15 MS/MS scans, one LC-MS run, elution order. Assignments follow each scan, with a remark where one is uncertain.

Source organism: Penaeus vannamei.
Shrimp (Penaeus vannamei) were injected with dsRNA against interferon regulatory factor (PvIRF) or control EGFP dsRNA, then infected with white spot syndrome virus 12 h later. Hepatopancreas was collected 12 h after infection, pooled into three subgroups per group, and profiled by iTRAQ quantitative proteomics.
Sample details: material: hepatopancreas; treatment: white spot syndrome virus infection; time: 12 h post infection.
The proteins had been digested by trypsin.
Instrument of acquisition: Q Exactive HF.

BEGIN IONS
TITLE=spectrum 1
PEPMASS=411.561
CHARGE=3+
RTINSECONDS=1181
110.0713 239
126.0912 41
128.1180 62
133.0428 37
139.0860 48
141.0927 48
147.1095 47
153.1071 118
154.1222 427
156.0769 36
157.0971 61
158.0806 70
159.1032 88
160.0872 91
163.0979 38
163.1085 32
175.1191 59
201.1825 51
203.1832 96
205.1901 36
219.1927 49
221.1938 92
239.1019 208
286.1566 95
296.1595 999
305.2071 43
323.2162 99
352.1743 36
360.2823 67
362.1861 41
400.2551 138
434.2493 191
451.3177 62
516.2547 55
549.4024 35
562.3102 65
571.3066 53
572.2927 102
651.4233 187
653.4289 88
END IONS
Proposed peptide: [iTRAQ8plex]-EQVPHYR
How sure: 0.35
Neutral mass: 1231.661 Da
Ion assignments:
immonium H: 110.0713
y1: 175.1191
b1: 434.2493
b2: 562.3102
y4: 572.2927

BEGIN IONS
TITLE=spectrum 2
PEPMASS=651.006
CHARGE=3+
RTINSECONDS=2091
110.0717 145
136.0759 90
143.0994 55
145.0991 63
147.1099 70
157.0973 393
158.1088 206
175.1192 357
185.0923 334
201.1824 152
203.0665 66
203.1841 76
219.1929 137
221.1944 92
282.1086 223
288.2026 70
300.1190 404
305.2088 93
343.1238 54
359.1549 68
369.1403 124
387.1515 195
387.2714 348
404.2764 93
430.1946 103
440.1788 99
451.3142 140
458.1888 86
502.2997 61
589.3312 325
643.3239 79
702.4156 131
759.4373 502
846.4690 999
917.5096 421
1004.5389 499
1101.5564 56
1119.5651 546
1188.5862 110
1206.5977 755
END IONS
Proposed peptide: [iTRAQ8plex]-AC[Carbamidomethyl]MDVFADEK[iTRAQ8plex]R via the M+1 peak
How sure: 0.40
Not ruled out: [iTRAQ8plex]-AERQQSERQGTAER via the M+1 peak [0.20]
Another sequence also explains some of the peaks.
Neutral mass: 1949.996 Da (M+1 peak)
Ion assignments, assuming the first:
y1: 175.1192

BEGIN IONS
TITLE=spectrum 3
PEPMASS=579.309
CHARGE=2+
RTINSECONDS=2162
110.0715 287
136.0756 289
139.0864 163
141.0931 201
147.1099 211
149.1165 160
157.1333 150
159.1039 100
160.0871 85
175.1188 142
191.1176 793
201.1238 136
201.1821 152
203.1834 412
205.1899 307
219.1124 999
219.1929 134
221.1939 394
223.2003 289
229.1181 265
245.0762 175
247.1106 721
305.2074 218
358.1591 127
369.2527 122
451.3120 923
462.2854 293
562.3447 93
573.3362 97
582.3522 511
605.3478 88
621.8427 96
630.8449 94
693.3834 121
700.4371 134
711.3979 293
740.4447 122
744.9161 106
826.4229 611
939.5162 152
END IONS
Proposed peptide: FAIDEMK[iTRAQ8plex]
How sure: 0.99
Backbone bonds with an ion: 5 of 6; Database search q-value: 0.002; Taxon: Penaeus vannamei; Neutral mass: 1156.603 Da; Order taken from the database: F1-A2
Ion assignments:
a2: 191.1176
ID-CO internal: 201.1238
b2: 219.1124
ID internal: 229.1181
DE internal: 245.0762
IDE internal: 358.1591
y1: 451.3120
y2: 582.3522
y3-H2O: 693.3834
y3: 711.3979
y4: 826.4229
y5: 939.5162

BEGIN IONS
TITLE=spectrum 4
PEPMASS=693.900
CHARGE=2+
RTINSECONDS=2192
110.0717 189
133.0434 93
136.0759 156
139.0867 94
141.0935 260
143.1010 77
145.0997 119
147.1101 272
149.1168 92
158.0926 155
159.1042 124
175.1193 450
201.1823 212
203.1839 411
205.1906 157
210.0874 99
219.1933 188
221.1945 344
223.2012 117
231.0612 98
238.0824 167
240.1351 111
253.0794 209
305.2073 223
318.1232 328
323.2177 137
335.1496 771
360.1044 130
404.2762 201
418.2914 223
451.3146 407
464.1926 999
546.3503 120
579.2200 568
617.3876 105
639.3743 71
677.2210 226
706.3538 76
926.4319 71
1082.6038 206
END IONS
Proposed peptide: [iTRAQ8plex]-LQAMGMK[iTRAQ8plex]
How sure: 0.70
Neutral mass: 1385.785 Da
Ion assignments:
tag ion: 305.2073
b1: 418.2914
y1: 451.3146
b2: 546.3503
b3: 617.3876
y3: 639.3743

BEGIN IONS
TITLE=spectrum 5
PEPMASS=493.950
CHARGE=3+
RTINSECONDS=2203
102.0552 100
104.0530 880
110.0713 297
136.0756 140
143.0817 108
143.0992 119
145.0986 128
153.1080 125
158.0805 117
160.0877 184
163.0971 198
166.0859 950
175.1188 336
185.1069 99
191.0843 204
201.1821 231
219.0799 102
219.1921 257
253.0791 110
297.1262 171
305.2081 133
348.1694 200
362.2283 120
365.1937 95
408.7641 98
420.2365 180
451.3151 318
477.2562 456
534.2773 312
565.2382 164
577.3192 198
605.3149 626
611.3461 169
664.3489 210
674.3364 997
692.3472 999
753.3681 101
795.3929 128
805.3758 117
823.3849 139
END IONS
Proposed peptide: [iTRAQ8plex]-RELLVSMGDR
How sure: 0.30
Neutral mass: 1478.828 Da
Ion assignments:
immonium E: 102.0552
immonium M: 104.0530
y1: 175.1188
b4^2: 408.7641
y5: 565.2382

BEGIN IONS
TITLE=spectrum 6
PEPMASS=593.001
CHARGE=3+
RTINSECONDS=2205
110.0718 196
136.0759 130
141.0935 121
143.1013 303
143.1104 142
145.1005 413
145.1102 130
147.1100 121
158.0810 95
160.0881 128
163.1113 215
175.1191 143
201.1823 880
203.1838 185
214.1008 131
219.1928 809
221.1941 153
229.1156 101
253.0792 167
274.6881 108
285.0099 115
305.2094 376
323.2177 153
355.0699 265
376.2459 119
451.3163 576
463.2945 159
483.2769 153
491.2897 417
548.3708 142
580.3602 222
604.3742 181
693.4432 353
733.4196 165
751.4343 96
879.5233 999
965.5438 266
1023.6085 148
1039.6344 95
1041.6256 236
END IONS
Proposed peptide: no reliable match
Neutral mass: 1775.981 Da

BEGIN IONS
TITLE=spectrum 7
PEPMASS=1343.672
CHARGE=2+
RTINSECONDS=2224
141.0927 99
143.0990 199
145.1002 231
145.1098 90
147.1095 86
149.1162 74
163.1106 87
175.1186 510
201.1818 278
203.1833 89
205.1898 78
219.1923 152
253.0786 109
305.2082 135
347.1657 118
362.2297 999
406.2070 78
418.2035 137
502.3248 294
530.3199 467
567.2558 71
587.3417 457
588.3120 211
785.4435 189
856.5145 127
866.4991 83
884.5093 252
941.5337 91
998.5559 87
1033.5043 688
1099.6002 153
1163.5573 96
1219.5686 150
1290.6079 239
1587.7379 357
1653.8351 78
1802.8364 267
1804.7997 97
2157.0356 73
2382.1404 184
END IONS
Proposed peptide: [iTRAQ8plex]-GPAGPTVGGTPAEAGEP[Oxidation]GFQGLAGDR
How sure: 0.70
Neutral mass: 2685.329 Da
Ion assignments:
y1: 175.1186
y3: 347.1657
b1: 362.2297
y4: 418.2035
a3: 502.3248
b3: 530.3199
b4: 587.3417
y6: 588.3120
b6: 785.4435
a7: 856.5145
b7-H2O: 866.4991
b7: 884.5093
b8: 941.5337
b9: 998.5559
y10: 1033.5043
b10: 1099.6002
y12: 1219.5686
y13: 1290.6079
y16: 1587.7379
b16: 1653.8351
y19: 1802.8364
y23: 2157.0356

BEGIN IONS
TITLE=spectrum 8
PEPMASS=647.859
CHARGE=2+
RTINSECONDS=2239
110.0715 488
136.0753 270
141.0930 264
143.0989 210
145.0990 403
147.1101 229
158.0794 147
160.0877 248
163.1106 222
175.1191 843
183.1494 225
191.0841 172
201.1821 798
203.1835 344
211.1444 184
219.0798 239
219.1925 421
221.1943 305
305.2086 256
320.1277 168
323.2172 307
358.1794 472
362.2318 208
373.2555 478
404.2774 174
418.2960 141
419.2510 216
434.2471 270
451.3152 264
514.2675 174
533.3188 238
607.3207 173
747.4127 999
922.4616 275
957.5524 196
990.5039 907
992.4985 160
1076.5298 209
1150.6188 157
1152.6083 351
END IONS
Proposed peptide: [iTRAQ8plex]-GMNLSDVVR
How sure: 0.95
Backbone bonds with an ion: 4 of 8; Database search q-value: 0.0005; Taxon: Penaeus vannamei; Neutral mass: 1293.703 Da; Order taken from the database: M2-N3, L4-D6
Ion assignments:
y1: 175.1191
b1: 362.2318
y3: 373.2555
b3: 607.3207
b6: 922.4616

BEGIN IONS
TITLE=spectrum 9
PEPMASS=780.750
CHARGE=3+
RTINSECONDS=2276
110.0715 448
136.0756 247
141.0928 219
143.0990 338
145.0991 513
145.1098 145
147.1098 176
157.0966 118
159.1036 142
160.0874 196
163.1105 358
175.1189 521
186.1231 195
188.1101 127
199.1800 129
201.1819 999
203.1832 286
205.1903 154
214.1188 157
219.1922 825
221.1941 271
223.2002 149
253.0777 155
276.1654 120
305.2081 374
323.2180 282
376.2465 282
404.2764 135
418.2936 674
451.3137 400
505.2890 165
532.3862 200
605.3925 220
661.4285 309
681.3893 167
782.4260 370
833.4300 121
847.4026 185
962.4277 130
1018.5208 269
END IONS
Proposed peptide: [iTRAQ8plex]-AEAEQLK[iTRAQ8plex]N[Deamidated]EGNQLMR
How sure: 0.50
Neutral mass: 2339.228 Da
Ion assignments:
y1: 175.1189
tag ion: 305.2081
b1: 376.2465
b2: 505.2890
b7-NH3^2: 681.3893
b5: 833.4300
y7: 847.4026
y8: 962.4277

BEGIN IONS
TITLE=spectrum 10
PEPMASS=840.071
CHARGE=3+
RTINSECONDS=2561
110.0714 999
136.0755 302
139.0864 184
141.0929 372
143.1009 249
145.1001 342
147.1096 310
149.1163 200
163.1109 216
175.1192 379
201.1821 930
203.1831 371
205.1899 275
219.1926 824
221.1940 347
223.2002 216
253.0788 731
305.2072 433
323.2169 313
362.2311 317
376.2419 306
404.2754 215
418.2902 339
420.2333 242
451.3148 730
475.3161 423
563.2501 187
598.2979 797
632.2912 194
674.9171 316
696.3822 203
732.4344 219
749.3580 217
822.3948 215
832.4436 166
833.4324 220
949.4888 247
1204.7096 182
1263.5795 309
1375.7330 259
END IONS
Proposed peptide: [iTRAQ8plex]-QGDVEAGFASSTHIFEGAM[Oxidation]SR via the M+1 peak
How sure: 0.40
Not ruled out: [iTRAQ8plex]-MPFGLC[Carbamidomethyl]NAPSC[Carbamidomethyl]FQRLMER [0.15]; [iTRAQ8plex]-QGDVEAGFASSTH[Oxidation]IFEGAMSR via the M+1 peak [0.10]
Neutral mass: 2517.191 Da (M+1 peak)
Ion assignments, assuming the first:
immonium H: 110.0714
y1: 175.1192
y7-CH4SO: 749.3580
b5: 833.4324

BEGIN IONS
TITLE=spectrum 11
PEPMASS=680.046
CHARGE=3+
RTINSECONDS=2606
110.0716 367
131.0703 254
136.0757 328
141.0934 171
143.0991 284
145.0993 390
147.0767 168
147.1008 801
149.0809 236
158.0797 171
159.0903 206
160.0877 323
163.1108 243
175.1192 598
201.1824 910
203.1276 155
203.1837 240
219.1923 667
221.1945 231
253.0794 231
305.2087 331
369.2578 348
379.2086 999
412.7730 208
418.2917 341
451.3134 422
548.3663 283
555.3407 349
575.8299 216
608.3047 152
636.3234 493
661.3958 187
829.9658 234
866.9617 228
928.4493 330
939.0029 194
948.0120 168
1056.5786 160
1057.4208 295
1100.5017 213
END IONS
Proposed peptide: [iTRAQ8plex]-K[iTRAQ8plex]SLGDSFSLDFGR via the M+1 peak
How sure: 0.99
Backbone bonds with an ion: 6 of 12; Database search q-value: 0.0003; Taxon: Penaeus vannamei; Neutral mass: 2037.116 Da (M+1 peak); Order taken from the database: G4-D5, S6-D10, F11-G12
Ion assignments:
y1: 175.1192
b1^2: 369.2578
y3: 379.2086
b2^2: 412.7730
b5^2: 555.3407
b10^2: 829.9658
y8: 928.4493
y10: 1100.5017

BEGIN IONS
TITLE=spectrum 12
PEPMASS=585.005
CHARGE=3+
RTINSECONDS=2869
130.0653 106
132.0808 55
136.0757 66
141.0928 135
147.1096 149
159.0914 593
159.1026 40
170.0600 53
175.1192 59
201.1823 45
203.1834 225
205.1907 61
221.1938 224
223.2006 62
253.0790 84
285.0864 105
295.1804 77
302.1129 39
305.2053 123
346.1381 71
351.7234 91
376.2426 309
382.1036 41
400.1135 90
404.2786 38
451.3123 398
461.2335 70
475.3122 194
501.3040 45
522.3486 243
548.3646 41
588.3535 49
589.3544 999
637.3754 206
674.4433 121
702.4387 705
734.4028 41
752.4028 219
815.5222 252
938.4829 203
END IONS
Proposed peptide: [iTRAQ8plex]-AVNLIWDDAK[iTRAQ8plex]
How sure: 0.99
Backbone bonds with an ion: 9 of 9; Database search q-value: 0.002; Taxon: Penaeus vannamei; Neutral mass: 1751.993 Da; Order taken from the database: none
Ion assignments:
immonium W: 159.0914
WD internal: 302.1129
b1: 376.2426
y1: 451.3123
y5-NH3^2: 461.2335
b2: 475.3122
y2: 522.3486
b3: 589.3544
y3: 637.3754
a4: 674.4433
b4: 702.4387
y4: 752.4028
b5: 815.5222
y5: 938.4829

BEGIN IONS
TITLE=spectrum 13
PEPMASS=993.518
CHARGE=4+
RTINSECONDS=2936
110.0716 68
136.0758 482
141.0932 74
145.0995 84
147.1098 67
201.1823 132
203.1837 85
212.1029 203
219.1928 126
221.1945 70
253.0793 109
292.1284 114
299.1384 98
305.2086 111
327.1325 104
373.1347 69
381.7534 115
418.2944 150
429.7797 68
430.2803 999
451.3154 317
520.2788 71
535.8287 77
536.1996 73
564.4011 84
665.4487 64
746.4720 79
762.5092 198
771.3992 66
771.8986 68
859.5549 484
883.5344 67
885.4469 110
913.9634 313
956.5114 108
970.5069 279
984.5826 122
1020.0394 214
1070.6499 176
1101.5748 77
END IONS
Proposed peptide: [iTRAQ8plex]-ITVQHTPSDGNSLDGLVYYYQEDPNPPTLK[iTRAQ8plex] via the M+1 peak
How sure: 0.99
Backbone bonds with an ion: 16 of 29; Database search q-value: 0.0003; Taxon: Penaeus vannamei; Neutral mass: 3970.043 Da (M+1 peak); Order taken from the database: T2-Q4, P7-S12, L13-D14, Y19-D23, P24-N25
Ion assignments:
immonium H: 110.0716
immonium Y: 136.0758
PN internal: 212.1029
YQ internal: 292.1284
YY-CO internal: 299.1384
YY internal: 327.1325
QED internal: 373.1347
y4^2: 381.7534
b1: 418.2944
y5^2: 430.2803
y1: 451.3154
y7^2: 535.8287
YQED internal: 536.1996
y2: 564.4011
y3: 665.4487
b4: 746.4720
y4: 762.5092
b12^2: 771.3992
b12^2 iso1: 771.8986
y5: 859.5549
b5: 883.5344
b14^2: 885.4469
b15^2: 913.9634
b16^2: 970.5069
b6: 984.5826
b17^2: 1020.0394
y7: 1070.6499
b18^2: 1101.5748

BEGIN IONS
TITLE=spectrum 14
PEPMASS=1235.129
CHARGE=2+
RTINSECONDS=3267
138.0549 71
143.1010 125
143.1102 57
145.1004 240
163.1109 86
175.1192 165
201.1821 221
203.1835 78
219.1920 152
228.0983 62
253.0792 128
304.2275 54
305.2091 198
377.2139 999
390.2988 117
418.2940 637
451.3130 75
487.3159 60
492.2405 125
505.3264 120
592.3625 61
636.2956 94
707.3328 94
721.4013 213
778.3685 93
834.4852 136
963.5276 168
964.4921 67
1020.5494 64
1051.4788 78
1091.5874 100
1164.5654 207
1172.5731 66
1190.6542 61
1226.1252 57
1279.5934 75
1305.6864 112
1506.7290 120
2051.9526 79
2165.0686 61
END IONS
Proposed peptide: [iTRAQ8plex]-ISSELEGAVDLSWAAGSN[Deamidated]TTR
How sure: 0.99
Backbone bonds with an ion: 17 of 20; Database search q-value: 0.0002; Neutral mass: 2468.243 Da; Order taken from the database: S12-W13, G16-S17
Ion assignments:
y1: 175.1192
y3: 377.2139
a1: 390.2988
b1: 418.2940
b2-H2O: 487.3159
y4: 492.2405
b2: 505.3264
b3: 592.3625
y6: 636.2956
y7: 707.3328
b4: 721.4013
y8: 778.3685
b5: 834.4852
b6: 963.5276
b7: 1020.5494
y10: 1051.4788
b8: 1091.5874
y11: 1164.5654
b9: 1190.6542
parent-H2O^2: 1226.1252
y12: 1279.5934
b10: 1305.6864
y15: 1506.7290
y20: 2051.9526

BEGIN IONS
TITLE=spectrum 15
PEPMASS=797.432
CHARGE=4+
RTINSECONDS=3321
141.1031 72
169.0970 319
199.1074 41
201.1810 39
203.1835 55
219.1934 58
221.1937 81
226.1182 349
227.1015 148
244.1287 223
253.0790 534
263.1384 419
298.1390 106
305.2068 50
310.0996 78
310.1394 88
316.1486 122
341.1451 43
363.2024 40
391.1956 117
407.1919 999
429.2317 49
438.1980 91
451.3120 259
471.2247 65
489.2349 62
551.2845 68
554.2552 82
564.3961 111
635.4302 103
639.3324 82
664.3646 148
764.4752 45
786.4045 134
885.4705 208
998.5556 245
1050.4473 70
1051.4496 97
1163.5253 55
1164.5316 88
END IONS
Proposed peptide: [iTRAQ8plex]-NYGFVLPPDQIIPTGEETFEALK[iTRAQ8plex]
How sure: 0.90
Backbone bonds with an ion: 9 of 22; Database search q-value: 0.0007; Taxon: Penaeus vannamei; Neutral mass: 3185.699 Da; Order taken from the database: N1-G3, P7-T14, G15-F19
Ion assignments:
PPD internal: 310.1394
PDQ internal: 341.1451
PPDQ internal: 438.1980
y1: 451.3120
y2: 564.3961
y3: 635.4302
b3: 639.3324
y9^2: 664.3646
y4: 764.4752
b4: 786.4045
b5: 885.4705
b6: 998.5556